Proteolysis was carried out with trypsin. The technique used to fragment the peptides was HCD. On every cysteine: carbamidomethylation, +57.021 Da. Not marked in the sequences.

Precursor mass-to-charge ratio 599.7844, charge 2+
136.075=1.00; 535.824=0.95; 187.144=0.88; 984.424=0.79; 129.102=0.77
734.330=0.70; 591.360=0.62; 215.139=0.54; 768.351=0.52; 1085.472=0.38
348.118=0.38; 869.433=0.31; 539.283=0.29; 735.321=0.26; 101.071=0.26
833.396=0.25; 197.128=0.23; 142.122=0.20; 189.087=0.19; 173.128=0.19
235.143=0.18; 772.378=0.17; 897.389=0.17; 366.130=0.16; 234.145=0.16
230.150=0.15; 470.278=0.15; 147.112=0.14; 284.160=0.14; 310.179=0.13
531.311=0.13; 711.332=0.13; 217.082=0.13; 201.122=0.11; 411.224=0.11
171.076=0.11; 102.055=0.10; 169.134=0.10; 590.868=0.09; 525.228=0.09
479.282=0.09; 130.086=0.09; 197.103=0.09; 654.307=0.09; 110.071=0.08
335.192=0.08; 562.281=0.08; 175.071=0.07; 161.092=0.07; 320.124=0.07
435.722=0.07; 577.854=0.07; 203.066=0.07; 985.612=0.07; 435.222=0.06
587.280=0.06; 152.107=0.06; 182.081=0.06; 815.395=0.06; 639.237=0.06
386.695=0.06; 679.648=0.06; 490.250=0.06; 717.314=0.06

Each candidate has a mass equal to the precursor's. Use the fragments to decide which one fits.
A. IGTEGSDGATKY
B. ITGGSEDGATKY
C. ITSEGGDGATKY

C, i.e. ITSEGGDGATKY.

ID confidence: very high, 99%
Explained peaks:
- 182.081: y1
- 310.179: y2
- 411.224: y3
- 539.283: y5
- 654.307: y6
- 711.332: y7
- 768.351: y8
- 897.389: y9
- 984.424: y10
- 1085.472: y11
- 215.139: b2
- 197.128: b2-H2O
- 284.160: b3-H2O
- 187.144: a2
- 102.055: imm E
- 136.075: imm Y